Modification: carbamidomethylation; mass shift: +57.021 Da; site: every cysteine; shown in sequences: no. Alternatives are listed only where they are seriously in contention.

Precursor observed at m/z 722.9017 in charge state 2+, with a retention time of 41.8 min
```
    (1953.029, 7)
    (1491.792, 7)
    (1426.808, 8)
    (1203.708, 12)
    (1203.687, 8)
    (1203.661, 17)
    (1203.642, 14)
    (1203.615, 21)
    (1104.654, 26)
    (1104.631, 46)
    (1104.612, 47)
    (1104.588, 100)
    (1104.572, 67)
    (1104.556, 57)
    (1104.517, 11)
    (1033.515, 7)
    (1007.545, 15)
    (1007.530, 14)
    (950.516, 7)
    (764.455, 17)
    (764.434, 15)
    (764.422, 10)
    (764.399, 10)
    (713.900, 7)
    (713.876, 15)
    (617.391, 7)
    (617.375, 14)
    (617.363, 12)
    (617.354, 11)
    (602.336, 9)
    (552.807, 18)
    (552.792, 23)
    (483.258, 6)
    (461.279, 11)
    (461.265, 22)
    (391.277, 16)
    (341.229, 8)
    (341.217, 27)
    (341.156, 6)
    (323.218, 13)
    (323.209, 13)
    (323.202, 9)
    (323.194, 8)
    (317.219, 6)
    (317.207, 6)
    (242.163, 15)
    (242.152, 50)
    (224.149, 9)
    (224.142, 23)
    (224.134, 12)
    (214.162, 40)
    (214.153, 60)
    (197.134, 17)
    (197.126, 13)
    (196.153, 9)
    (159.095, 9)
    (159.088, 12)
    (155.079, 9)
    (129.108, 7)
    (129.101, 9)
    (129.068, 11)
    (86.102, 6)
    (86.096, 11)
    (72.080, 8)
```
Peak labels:
y3	317.219
y5	461.265
y7	617.363
y8	764.434
y9	950.516
y10	1007.530
y11	1104.588
y11(2+)	552.792
y12	1203.661
y12(2+)	602.336
b2	242.152
b3	341.217
y1-18	129.101
b2-18	224.142
b3-18	323.209
a2	214.153
parent-18(2+)	713.900
immonium V	72.080
immonium L/I	86.096
Rank 1: QIVPGWFGVGSGLK, 0.99
Modifications: none
Calculated monoisotopic mass: 1443.7874 Da
Precursor error: +1.0 ppm
Bond coverage: 8 of 13
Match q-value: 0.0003
Protein match: Phosphoenolpyruvate carboxylase (ppc, A0A927BHP2)
Location: 752-765
Species: Streptomyces globisporus

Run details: Material from Streptomyces globisporus was analysed. Sample details: strain: M1 (rhizosphere isolate); material: mycelium (intracellular proteins); time: 3 days; extract: tryptic/Lys-C peptides of TCA-precipitated protein. Digestion of the proteins employed trypsin. For these measurements the instrument was TripleTOF 5600.